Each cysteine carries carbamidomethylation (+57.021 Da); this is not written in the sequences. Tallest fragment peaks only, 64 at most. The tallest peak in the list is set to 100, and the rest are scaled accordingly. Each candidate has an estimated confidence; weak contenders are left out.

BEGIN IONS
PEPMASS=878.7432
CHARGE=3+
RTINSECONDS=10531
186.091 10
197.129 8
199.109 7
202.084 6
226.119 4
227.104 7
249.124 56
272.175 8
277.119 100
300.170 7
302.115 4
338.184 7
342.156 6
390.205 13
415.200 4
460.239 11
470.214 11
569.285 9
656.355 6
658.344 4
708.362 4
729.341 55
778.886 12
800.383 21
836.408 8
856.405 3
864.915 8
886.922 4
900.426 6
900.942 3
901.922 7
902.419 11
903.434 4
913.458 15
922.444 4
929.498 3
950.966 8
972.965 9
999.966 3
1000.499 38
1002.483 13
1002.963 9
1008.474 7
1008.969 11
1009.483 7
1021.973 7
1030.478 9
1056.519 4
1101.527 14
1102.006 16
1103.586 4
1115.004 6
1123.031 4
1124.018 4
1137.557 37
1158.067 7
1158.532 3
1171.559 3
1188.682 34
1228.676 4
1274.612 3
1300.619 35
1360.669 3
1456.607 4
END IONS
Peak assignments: 249.124 = a_2, 272.175 = IW-28 internal, 277.119 = b_2, 300.170 = IW internal, 302.115 = WD internal, 338.184 = y_2, 390.205 = b_3, 415.200 = IWD internal, 569.285 = y_9^2+, 729.341 = y_5, 800.383 = y_6, 902.419 = b_8-18, 913.458 = y_7, 1000.499 = y_8, 1123.031 = y_18^2+, 1137.557 = y_9, 1300.619 = y_10
Possible sequences:
1. FEIWDTAGQ(+0.98)ERYHSLAPMYYR | more likely than not, 65%
2. FEIWDTAGQER(+0.98)YHSLAPMYYR | less likely, 20%
3. something unlisted | less likely, 15%
Localization is not certain.
Measured neutral mass: 2633.208 Da

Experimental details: The sample originates from Homo sapiens. Sample conditions: material: colon mucosa biopsy; clinical group: rheumatoid arthritis, gastrointestinal healthy; method: label-free LC-MS/MS, Q Exactive Plus, positive DDA. Digestion enzyme: trypsin. Acquired with HCD fragmentation.